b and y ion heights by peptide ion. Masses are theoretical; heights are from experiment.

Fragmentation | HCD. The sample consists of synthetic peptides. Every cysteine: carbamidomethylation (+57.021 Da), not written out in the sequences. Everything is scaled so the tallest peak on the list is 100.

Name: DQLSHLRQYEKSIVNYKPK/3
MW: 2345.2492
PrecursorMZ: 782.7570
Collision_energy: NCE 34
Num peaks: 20
147.113 35 y1
244.093 59 b2
244.166 100 y2
372.261 7 y3
489.759 7 b8²⁺
581.268 5 b5
635.812 12 b10²⁺
649.367 6 y5
699.860 10 b11²⁺
743.376 30 b12²⁺
748.435 8 y6
799.918 10 b13²⁺
849.452 10 b14²⁺
850.453 7 b7
906.474 8 b15²⁺
948.551 8 y8
988.005 9 b16²⁺
995.547 10 y16²⁺
1052.053 11 b17²⁺
1270.617 11 b10

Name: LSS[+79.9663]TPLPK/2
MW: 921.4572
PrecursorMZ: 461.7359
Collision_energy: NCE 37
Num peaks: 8
147.113 18 y1
201.123 2 b2
227.655 1 y4²⁺
244.166 100 y2
357.250 3 y3
454.302 25 y4
555.350 3 y5
809.380 2 y7

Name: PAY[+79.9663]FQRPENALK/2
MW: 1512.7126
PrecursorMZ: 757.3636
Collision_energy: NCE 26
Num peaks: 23
147.113 26 y1
169.097 5 b2
260.197 22 y2
331.234 5 y3
412.127 17 b3
445.277 17 y4
559.195 10 b4
592.250 17 b9²⁺
627.769 90 b10²⁺
671.372 41 y6
673.319 42 y10²⁺
684.311 100 b11²⁺
687.254 13 b5
827.473 15 y7
843.355 49 b6
940.408 4 b7
955.532 9 y8
1069.450 16 b8
1102.600 12 y9
1183.493 12 b9
1254.530 18 b10
1345.630 5 y10
1367.614 29 b11

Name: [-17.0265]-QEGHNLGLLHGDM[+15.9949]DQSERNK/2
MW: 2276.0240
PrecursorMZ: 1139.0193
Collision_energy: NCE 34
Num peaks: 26
261.156 2 y2
417.257 13 y3
435.162 33 b4
546.299 5 y4
549.205 100 b5
662.289 50 b6
701.314 4 b13²⁺
719.311 67 b7
761.390 45 y6
832.395 57 b8
864.920 2 y15²⁺
876.417 7 y7
921.942 3 y16²⁺
945.479 32 b9
990.471 2 y17²⁺
1018.982 3 y18²⁺
1023.452 11 y8
1065.967 3 b19²⁺
1082.538 17 b10
1195.501 15 y10
1254.586 13 b12
1332.560 17 y11
1445.644 7 y12
1516.649 4 b14
1615.749 7 y14
1728.833 2 y15

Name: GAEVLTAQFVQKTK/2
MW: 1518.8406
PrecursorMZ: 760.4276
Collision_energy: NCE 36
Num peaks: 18
129.066 59 b2
147.113 12 y1
248.160 14 y2
258.108 100 b3
357.177 32 b4
376.255 22 y3
470.261 3 b5
504.314 26 y4
525.801 4 y9²⁺
571.309 3 b6
582.343 4 y10²⁺
603.382 19 y5
750.451 21 y6
878.509 14 y7
949.547 33 y8
1050.594 56 y9
1163.678 34 y10
1262.747 5 y11

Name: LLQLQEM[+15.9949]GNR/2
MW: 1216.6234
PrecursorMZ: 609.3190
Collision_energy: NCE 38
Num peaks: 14
175.119 34 y1
227.175 89 b2
289.162 9 y2
346.183 66 y3
355.234 80 b3
375.664 2 y6²⁺
432.206 5 y7²⁺
468.318 7 b4
493.219 48 y4
622.261 70 y5
750.320 93 y6
863.404 100 y7
991.463 52 y8
1104.547 9 y9

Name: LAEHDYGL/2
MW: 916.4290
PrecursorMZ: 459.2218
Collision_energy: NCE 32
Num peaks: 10
132.102 100 y1
185.128 23 b2
189.123 53 y2
451.230 9 b4
566.257 68 b5
604.273 31 y5
729.320 19 b6
733.315 12 y6
786.342 45 b7
804.352 48 y7

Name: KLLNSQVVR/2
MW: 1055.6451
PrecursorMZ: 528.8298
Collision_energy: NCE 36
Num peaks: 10
175.119 50 y1
242.186 9 b2
274.187 4 y2
355.270 7 b3
373.256 4 y3
501.314 7 y4
588.346 24 y5
702.389 57 y6
815.473 100 y7
928.557 59 y8

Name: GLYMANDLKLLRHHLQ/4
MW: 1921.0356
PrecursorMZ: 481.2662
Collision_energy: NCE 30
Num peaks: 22
147.076 15 y1
171.113 13 b2
260.160 8 y2
334.176 4 b3
386.580 4 y9³⁺
397.219 5 y3
458.777 3 y7²⁺
462.937 3 y11³⁺
486.616 20 y12³⁺
522.825 6 y8²⁺
530.296 29 y13³⁺
534.278 3 y4
579.367 12 y9²⁺
584.651 12 y14³⁺
636.880 10 y10²⁺
690.379 4 y5
693.902 28 y11²⁺
729.420 100 y12²⁺
794.941 32 y13²⁺
803.464 8 y6
916.548 6 y7
1044.642 2 y8

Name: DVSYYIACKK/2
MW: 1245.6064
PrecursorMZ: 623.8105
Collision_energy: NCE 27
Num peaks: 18
147.113 5 y1
215.103 32 b2
275.208 4 y2
302.135 19 b3
391.715 6 y6²⁺
435.238 10 y3
465.198 5 b4
473.247 17 y7²⁺
506.276 28 y4
516.763 100 y8²⁺
566.297 17 y9²⁺
619.360 34 y5
628.261 7 b5
741.345 3 b6
782.423 65 y6
812.383 1 b7
945.486 34 y7
1032.518 86 y8